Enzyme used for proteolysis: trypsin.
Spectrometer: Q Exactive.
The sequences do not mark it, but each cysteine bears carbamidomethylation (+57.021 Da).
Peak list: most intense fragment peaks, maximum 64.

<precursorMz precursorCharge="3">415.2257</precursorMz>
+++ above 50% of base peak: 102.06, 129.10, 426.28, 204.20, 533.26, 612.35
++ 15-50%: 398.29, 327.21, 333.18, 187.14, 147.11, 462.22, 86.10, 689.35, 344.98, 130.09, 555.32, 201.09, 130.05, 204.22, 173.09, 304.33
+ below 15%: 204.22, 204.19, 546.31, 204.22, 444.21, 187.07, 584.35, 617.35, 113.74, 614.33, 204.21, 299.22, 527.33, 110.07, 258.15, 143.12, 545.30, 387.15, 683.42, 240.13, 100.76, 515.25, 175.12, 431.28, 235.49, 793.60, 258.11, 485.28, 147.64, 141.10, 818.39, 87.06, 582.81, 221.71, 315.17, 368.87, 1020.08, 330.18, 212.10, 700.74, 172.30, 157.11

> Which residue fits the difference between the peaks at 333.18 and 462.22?
It works out to 129.04, which fits glutamate (E) (residue mass 129.04).

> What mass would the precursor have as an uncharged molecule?
The value is 1242.655 Da, the product of (m/z − 1.00728) and 3.

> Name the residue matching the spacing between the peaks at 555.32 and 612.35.
The distance between the peaks is 57.03, which fits the residue mass of glycine (G), 57.02.

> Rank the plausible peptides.
RVAVEGVAEGEK (confidence 99%)

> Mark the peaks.
- y1+, 147.11
- y3+, 333.18
- y4+, 462.22
- y5+, 533.26
- y7+, 689.35
- y8+, 818.39
- b3+, 327.21
- b4+, 426.28
- b5+, 555.32
- b6+, 612.35
- y1-H2O+, 129.10
- y1-NH3+, 130.09
- y2-H2O+, 258.15
- y3-H2O+, 315.17
- y4-H2O+, 444.21
- y5-H2O+, 515.25
- a3+, 299.22
- a4+, 398.29
- a5+, 527.33
- a6+, 584.35
- int(AEG), 258.11
- int(AEGE), 387.15
- imm. E, 102.06